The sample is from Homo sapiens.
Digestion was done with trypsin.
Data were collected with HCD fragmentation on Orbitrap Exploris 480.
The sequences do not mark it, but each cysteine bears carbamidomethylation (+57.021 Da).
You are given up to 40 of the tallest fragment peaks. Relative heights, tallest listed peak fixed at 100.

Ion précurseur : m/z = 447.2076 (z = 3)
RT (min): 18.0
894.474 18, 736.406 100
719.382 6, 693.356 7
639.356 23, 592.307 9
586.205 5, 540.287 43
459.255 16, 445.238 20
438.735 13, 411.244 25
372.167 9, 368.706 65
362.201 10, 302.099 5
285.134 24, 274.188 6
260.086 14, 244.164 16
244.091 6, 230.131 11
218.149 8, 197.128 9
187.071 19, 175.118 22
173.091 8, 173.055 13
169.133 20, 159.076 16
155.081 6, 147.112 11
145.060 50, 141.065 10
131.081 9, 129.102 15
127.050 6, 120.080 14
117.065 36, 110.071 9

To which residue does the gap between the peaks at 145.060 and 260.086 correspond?
The gap is 115.026, which matches aspartate (D), residue mass 115.027.

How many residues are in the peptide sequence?
13 residues.

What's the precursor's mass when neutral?
From (m/z − 1.00728) × 3 we get 1338.601 Da.

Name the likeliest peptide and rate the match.
* SGDGEGTPVEHVR	90%

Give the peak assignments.
736.41: y6, 368.71: y6++, 145.06: b2, 540.29: y4, 117.07: a2, 411.24: y3, 639.36: y5, 175.12: y1, 169.13: int PV-CO, 187.07: int GE, 894.47: y8, 159.08: int GT, 260.09: b3, 173.06: int GD, 438.74: y8-H2O++, 141.07: int GT-H2O, 131.08: int GT-CO, 110.07: immonium H, 197.13: int PV, 127.05: b2-H2O, 244.09: int GEG, 274.19: y2, 719.38: y6-NH3, 302.10: int DGE, 586.21: b7-H2O

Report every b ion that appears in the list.
b2 and b3.

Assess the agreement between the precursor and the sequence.
theoretical_mz=447.2127; error=-11.5 ppm.